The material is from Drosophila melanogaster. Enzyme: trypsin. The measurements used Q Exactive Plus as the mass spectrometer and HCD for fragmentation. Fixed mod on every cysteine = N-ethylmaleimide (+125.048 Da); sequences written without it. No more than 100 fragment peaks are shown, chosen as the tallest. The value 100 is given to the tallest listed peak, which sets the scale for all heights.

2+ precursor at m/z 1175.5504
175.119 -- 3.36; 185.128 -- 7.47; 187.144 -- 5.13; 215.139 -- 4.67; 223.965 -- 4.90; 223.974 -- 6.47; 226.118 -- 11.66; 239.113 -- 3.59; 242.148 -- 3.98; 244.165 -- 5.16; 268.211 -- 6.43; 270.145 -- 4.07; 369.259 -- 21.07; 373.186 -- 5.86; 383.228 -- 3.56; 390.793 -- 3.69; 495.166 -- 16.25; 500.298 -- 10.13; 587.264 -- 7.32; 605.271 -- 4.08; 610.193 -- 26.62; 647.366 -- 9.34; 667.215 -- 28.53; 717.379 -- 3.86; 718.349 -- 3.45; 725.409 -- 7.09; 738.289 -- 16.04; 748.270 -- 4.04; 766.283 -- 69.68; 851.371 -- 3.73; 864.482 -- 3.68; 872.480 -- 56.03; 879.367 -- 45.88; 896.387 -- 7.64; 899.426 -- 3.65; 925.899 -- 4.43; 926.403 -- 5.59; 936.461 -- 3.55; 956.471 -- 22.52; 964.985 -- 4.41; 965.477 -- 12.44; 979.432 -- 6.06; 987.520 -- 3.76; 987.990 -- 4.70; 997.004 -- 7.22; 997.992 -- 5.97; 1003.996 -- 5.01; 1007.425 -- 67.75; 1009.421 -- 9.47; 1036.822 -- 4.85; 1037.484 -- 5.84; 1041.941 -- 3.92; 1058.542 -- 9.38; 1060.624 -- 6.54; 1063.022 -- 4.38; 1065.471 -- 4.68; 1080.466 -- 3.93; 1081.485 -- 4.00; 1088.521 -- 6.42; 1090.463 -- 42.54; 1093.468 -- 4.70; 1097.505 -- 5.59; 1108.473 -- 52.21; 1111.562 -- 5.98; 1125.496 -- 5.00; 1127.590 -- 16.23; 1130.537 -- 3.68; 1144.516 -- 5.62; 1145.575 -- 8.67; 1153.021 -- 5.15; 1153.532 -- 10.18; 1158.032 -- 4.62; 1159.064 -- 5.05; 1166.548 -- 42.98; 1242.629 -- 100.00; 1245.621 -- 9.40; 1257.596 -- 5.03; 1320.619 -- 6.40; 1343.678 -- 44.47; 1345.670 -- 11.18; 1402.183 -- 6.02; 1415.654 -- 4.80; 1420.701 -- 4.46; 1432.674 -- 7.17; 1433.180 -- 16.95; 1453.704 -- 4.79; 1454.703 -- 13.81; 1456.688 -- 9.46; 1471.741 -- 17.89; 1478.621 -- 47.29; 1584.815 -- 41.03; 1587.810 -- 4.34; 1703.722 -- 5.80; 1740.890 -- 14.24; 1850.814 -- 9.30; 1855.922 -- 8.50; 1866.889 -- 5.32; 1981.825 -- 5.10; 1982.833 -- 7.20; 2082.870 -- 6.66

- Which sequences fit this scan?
  - CEHDGVLQTPSGEPQFMTIK(+8) (almost certain, 99%)

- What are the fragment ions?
  y(11) (1242.629), b(6) (766.283), b(8) (1007.425), y(7) (872.480), b(9) (1108.473), b(13) (1478.621), b(7) (879.367), y(12) (1343.678), precursor-H2O++ (1166.548), b(9)-H2O (1090.463), y(14) (1584.815), b(5) (667.215), b(4) (610.193), y(3) (369.259), y(13) (1471.741), b(3) (495.166), a(6) (738.289), y(16) (1740.890), y(13)-NH3 (1454.703), int. PQ (226.118), y(4) (500.298), y(9) (1058.542), y(5) (647.366), b(16) (1850.814), y(10) (1145.575), y(17) (1855.922), y(18)++ (997.004), b(17) iso1 (1982.833), b(18) (2082.870), y(2) (268.211), a(8) (979.432), int. PQF (373.186), b(15) (1703.722), b(16)++ iso1 (926.403), int. TI-CO (187.144), b(17) (1981.825), y(18)-H2O++ (987.990), int. TI (215.139), b(16)++ (925.899), int. PQFMT (605.271), b(6)-H2O (748.270), int. LQ (242.148), b(18)++ (1041.941), a(7) (851.371)